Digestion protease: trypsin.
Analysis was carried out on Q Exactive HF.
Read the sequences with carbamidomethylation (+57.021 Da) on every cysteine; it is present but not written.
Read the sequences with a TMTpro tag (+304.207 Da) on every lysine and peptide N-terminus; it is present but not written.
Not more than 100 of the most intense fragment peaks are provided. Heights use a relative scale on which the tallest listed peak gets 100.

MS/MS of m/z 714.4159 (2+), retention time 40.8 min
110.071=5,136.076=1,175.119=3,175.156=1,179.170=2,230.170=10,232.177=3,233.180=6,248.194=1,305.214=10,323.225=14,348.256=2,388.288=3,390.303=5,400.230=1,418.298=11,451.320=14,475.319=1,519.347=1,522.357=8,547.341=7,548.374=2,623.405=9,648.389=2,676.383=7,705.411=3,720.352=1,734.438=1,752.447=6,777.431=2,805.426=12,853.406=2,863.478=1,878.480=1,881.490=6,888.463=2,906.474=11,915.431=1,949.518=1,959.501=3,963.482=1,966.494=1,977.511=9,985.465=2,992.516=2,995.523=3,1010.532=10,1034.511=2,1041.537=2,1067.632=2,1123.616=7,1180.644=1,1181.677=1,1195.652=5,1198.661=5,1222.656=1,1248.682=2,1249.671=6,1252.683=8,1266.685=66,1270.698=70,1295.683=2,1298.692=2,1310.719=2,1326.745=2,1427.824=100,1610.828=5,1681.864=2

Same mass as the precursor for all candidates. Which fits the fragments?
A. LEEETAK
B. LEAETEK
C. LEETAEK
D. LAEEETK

Best fit: A
Series b and y, matched ions: 12 for A, 6 for B, 9 for C and 4 for D.

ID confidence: 99%
Peak annotations: whole tag at 305.214, a1 at 390.303, b1 at 418.298, y1 at 451.320, a2 at 519.347, y2 at 522.357, b2 at 547.341, y3 at 623.405, a3 at 648.389, b3 at 676.383, precursor-H2O(2+) at 705.411, y4-H2O at 734.438, y4 at 752.447, a4 at 777.431, b4 at 805.426, y5-H2O at 863.478, a5 at 878.480, y5 at 881.490, b5-H2O at 888.463, b5 at 906.474, a6 at 949.518, b6-H2O at 959.501, b6 at 977.511, y6-H2O at 992.516, y6 at 1010.532, precursor at 1427.824